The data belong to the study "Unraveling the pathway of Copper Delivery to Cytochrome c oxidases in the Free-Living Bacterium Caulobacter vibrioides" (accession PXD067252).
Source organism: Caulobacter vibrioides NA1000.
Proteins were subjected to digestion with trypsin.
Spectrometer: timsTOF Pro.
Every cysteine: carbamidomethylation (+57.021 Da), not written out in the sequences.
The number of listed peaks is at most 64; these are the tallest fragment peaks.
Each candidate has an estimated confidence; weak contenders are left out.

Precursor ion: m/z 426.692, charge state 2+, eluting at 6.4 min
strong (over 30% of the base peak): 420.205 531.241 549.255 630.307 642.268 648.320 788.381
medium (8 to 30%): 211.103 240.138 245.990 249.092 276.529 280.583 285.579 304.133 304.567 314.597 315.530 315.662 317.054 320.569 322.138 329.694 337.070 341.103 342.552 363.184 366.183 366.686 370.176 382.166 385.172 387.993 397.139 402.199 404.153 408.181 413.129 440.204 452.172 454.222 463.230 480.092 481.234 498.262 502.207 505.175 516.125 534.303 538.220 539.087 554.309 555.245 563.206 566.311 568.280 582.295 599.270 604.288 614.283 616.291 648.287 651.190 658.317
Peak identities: 304.133 b3; 315.662 y6-H2O++; 363.184 y3; 402.199 y4-H2O; 420.205 y4; 531.241 y5-H2O; 549.255 y5; 630.307 y6-H2O; 648.320 y6
Best hit: GM[+15.9949]VEGTDK [high]
PTMs: oxidation on M2; Explained intensity: 31%; Cleavages seen: 4 of 7; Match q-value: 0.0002; From protein: Inositol-1-monophosphatase (suhB, Q9A3D5); Position in protein: 63-70; Species: Caulobacter vibrioides; Measured neutral mass: 851.369 Da